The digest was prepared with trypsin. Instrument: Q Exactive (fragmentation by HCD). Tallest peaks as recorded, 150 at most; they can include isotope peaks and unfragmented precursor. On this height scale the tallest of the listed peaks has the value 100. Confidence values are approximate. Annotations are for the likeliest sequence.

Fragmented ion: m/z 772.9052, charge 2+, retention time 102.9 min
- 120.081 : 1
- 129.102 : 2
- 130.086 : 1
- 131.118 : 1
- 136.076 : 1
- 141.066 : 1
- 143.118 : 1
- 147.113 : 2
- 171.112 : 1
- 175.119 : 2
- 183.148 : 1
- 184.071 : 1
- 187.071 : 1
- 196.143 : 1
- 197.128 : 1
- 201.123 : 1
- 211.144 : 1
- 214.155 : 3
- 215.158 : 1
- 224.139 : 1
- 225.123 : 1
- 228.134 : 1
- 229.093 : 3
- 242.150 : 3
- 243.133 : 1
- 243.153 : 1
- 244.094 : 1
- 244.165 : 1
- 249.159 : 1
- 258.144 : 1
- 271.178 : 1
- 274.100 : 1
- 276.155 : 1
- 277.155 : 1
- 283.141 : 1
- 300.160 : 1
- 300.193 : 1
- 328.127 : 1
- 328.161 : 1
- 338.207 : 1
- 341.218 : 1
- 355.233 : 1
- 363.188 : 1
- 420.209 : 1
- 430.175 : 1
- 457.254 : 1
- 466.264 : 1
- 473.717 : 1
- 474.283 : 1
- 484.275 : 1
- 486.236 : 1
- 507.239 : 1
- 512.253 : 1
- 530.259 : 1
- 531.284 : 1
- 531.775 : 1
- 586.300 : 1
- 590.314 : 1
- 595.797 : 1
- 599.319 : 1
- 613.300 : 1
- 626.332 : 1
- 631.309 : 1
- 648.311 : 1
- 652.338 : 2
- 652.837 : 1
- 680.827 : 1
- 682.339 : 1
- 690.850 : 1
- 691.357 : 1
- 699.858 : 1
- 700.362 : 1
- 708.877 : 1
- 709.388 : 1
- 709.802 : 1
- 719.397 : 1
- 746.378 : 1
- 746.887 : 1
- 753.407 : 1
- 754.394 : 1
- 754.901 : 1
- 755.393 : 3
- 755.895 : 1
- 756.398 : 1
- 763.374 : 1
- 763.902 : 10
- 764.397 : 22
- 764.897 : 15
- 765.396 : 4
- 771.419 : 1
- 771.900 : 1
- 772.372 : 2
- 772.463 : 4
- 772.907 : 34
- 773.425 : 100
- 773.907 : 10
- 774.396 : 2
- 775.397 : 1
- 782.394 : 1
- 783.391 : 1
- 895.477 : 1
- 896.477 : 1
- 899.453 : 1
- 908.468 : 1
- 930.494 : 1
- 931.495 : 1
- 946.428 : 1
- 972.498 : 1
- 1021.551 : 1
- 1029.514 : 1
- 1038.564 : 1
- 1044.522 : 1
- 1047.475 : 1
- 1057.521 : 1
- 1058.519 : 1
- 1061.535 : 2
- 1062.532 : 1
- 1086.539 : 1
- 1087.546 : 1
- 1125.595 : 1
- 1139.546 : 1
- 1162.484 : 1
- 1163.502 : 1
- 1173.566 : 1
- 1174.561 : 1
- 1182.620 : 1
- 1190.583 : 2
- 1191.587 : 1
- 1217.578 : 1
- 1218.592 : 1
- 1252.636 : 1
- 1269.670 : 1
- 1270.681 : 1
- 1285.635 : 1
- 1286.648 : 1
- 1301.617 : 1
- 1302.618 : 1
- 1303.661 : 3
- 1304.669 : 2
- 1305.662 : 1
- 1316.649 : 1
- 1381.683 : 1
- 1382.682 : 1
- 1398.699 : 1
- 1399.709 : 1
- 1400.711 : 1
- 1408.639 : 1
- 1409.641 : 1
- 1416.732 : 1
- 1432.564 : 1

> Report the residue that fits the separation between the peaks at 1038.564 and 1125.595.
Observed difference: 87.031. Matching residue: serine (S). Residue mass: 87.032.

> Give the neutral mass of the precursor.
A neutral mass of 1543.796 Da follows from (m/z − 1.00728) × 2.

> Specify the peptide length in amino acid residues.
Its length is 14 residues.

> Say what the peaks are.
147.113: y1 +K; 276.155: y2 +E; 363.188: y3 +S; 420.209: y4 +G; 507.239: y5 +S; 930.494: y9; 1061.535: y10 +M; 1190.583: y11 +E; 595.797: y11++; 1303.661: y12 +L; 652.338: y12++; 1416.732: y13 +L; 708.877: y13++; 242.150: b2 +QL; 355.233: b3 +L; 484.275: b4 +E; 1038.564: b9; 1125.595: b10 +S; 1182.620: b11 +G; 1269.670: b12 +S; 1398.699: b13 +E; 699.858: b13++; 129.102: y1-H2O; 130.086: y1-NH3; 258.144: y2-H2O; 1044.522: y10-NH3; 1173.566: y11-NH3; 1285.635: y12-H2O; 224.139: b2-H2O; 225.123: b2-NH3; 338.207: b3-NH3; 466.264: b4-H2O; 753.407: b6-H2O; 754.394: b6-NH3; 908.468: b8-NH3; 1021.551: b9-NH3; 1252.636: b12-NH3; 626.332: b12-H2O++; 1381.683: b13-NH3; 690.850: b13-H2O++; 214.155: a2; 763.902: parent-H2O++; 764.397: parent-NH3++; 772.907: parent++; 143.118: int GL-CO; 171.112: int GL; 201.123: int LS; 243.133: int LE; 274.100: int GSE; 215.158: a2 isotope; 243.153: b2 isotope; 652.837: y12++ isotope; 691.357: b13-H2O++ isotope; 700.362: b13++ isotope; 764.897: parent-NH3++ isotope; 765.396: parent-NH3++ 2nd isotope; 931.495: y9 isotope; 1062.532: y10 isotope; 1174.561: y11-NH3 isotope; 1191.587: y11 isotope; 1270.681: b12 isotope; 1286.648: y12-H2O isotope; 1304.669: y12 isotope; 1305.662: y12 2nd isotope; 1382.682: b13-NH3 isotope; 1399.709: b13 isotope; 1400.711: b13 2nd isotope

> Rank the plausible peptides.
1. QLLEMRPGLSGSEK (confidence 0.99)

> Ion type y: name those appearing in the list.
y1, y2, y3, y4, y5, y9, y10, y11, y12 and y13.

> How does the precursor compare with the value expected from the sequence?
Taking 772.9087 as the calculated m/z, the error equals -4.5 ppm.

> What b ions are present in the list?
b2, b3, b4, b9, b10, b11, b12 and b13.

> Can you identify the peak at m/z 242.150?
It is b2 at m/z 242.150: the first 2 residues (QL), charge 1+.